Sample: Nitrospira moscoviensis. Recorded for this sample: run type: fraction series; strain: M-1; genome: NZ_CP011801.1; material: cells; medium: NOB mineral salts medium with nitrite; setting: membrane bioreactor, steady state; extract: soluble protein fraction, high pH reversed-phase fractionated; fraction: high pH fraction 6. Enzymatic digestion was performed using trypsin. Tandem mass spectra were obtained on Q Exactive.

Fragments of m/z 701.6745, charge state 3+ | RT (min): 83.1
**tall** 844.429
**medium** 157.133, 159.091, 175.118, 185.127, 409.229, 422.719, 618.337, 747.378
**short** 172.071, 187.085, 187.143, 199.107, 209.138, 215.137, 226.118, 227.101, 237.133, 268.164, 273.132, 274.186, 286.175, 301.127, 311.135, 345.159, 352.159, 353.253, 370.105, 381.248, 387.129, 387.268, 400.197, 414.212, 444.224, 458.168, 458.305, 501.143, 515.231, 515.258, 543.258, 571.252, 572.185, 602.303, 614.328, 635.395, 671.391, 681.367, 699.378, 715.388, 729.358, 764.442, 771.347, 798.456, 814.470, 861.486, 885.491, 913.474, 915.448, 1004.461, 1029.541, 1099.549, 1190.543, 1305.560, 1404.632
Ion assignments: 175.118 (y1 +R), 274.186 (y2 +V), 387.268 (y3 +L), 458.305 (y4 +A), 618.337 (y5 +C(cam)), 747.378 (y6 +E), 844.429 (y7 +P), 422.719 (y7^2), 1004.461 (y8 +C(cam)), 1190.543 (y9 +W), 1305.560 (y10 +D), 1404.632 (y11 +V), 771.347 (y12^2 +H), 185.127 (b2 +AL), 286.175 (b3 +T), 699.378 (b6 +LYH), 913.474 (b8 +VD), 1099.549 (b9 +W), 268.164 (b3-H2O), 381.248 (b4-H2O), 681.367 (b6-H2O), 157.133 (a2), 187.143 (int(LT-CO)), 199.107 (int(PE-CO)), 209.138 (int(HV-CO)), 215.137 (int(LT)), 227.101 (int(PE)), 237.133 (int(HV)), 273.132 (int(YH-CO)), 301.127 (int(YH)), 345.159 (int(C(cam)AL)), 352.159 (int(HVD)), 387.129 (int(C(cam)PE)), 400.197 (int(YHV)), 414.212 (int(LYH)), 444.224 (int(C(cam)ALV)), 458.168 (int(PEC(cam)A)), 515.258 (int(TLYH)), 571.252 (int(PEC(cam)AL)), 159.091 (immonium W)
Top hit: ALTLYHVDWC(cam)PEC(cam)ALVR
Estimated confidence: high, 99%
Competing matches: none
Modifications: carbamidomethylation on C10 and carbamidomethylation on C13
Molecular formula: C94H143N25O26S2
Monoisotopic mass: 2102.0078 Da
Error: -2.9 ppm
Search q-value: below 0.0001
Source protein: Putative Glutaredoxin (NITMOv2_4078, A0A0K2GIN2)
Measured neutral mass: 2102.002 Da